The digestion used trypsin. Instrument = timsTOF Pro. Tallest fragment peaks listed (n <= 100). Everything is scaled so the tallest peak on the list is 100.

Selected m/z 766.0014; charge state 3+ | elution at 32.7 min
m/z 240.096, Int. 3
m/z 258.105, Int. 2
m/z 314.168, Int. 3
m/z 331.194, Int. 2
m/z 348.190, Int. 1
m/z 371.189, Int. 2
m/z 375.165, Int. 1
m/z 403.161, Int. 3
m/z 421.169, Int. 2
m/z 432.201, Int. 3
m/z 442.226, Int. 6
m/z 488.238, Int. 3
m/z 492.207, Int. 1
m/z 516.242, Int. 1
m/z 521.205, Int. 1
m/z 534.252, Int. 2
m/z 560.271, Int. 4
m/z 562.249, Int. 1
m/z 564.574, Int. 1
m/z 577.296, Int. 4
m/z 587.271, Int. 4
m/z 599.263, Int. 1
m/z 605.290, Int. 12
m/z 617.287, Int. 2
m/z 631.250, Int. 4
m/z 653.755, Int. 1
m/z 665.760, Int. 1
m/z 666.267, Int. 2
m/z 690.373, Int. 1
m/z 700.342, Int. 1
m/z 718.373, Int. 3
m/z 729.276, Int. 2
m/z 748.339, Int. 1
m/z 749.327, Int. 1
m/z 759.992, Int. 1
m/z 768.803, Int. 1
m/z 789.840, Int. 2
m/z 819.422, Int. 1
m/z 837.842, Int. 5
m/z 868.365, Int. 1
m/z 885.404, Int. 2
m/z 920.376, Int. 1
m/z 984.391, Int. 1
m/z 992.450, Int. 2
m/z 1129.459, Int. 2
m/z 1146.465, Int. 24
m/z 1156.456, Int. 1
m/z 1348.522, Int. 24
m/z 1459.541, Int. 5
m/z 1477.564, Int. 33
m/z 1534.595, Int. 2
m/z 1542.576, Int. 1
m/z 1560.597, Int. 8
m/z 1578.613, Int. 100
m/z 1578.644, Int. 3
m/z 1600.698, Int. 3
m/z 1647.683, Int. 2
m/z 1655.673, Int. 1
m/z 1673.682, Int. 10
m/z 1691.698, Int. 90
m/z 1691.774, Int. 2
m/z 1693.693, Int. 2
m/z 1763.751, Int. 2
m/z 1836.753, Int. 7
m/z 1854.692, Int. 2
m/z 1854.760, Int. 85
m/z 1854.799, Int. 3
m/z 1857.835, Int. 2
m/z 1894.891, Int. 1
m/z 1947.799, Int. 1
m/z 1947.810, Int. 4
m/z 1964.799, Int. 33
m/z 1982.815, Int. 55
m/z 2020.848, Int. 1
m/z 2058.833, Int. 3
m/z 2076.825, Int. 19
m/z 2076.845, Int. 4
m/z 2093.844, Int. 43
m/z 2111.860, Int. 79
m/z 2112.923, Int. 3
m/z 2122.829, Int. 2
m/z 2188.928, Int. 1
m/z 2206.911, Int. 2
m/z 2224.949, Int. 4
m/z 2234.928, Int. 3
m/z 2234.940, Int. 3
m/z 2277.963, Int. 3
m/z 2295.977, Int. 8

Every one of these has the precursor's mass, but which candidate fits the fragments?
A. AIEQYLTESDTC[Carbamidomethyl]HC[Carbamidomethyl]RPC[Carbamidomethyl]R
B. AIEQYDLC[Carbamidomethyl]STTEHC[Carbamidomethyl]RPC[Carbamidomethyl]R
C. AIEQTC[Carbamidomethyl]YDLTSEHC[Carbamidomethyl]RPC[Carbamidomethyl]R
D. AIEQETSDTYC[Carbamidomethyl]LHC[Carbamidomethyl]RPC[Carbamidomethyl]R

A, i.e. AIEQYLTESDTC[Carbamidomethyl]HC[Carbamidomethyl]RPC[Carbamidomethyl]R. b and y ions matched: 16 for A, 11 for B, 9 for C and 9 for D.

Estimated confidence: confident
Peak assignments:
1578.613,y12
1691.698,y13
1854.760,y14
2111.860,y16
1982.815,y15
2093.844,y16-H2O
1477.564,y11
1964.799,y15-H2O
1146.465,y8
1348.522,y10
605.290,b5
1673.682,y13-H2O
2295.977,p
1560.597,y12-H2O
1836.753,y14-H2O
442.226,b4
837.842,y13-NH3^2+
2224.949,y17
631.250,y9^2+
577.296,a5
403.161,internal EQY-H2O
718.373,b6
314.168,b3
432.201,y3
240.096,internal EQ-H2O
534.252,internal IEQY
421.169,internal EQY
666.267,y10-H2O^2+ 13C
371.189,internal IEQ
258.105,internal EQ
819.422,b7
665.760,y10-H2O^2+
868.365,y6-NH3
759.992,p-H2O^3+